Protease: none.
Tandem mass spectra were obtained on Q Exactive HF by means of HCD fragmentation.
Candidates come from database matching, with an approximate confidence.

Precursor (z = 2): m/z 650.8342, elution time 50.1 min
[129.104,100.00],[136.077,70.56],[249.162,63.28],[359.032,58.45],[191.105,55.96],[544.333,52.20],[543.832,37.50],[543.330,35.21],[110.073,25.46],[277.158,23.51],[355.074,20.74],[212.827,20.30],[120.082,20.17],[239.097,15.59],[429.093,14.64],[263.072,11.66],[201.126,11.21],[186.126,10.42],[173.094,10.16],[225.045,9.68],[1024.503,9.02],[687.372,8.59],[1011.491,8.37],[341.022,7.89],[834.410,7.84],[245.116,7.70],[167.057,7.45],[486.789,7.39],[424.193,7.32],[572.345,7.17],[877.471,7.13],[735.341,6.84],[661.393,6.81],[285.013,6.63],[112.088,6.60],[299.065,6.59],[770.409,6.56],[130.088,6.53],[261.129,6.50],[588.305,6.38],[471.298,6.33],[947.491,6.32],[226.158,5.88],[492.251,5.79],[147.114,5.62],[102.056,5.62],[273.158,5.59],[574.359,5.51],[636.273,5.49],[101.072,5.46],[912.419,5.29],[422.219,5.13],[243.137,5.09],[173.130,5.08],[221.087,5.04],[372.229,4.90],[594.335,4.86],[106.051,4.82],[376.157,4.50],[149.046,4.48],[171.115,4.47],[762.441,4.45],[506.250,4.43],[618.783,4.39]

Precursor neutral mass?
Applying (m/z − 1.00728) × 2 yields 1299.654 Da.

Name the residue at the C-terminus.
A = alanine.

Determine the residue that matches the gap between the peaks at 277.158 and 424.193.
A residue mass of 147.035, that of methionine (M) with oxidation, matches the observed gap of 147.035.

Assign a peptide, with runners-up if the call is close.
YLM[+15.9949]DTSGKVVTA (0.99)

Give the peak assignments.
136.08 is immonium Y; 173.09 is y2-H2O; 191.11 is y2; 249.16 is a2; 273.16 is internal SGK; 277.16 is b2; 372.23 is internal SGKV; 376.16 is internal LM[+15.9949]D; 424.19 is b3; 506.25 is b9^2; 574.36 is y6; 661.39 is y7; 762.44 is y8; 877.47 is y9; 912.42 is b8; 947.49 is b9-CH4SO; 1011.49 is b9; 1024.50 is y10

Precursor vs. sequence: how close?
Using the theoretical m/z of 650.8263, one obtains an error of +12.1 ppm.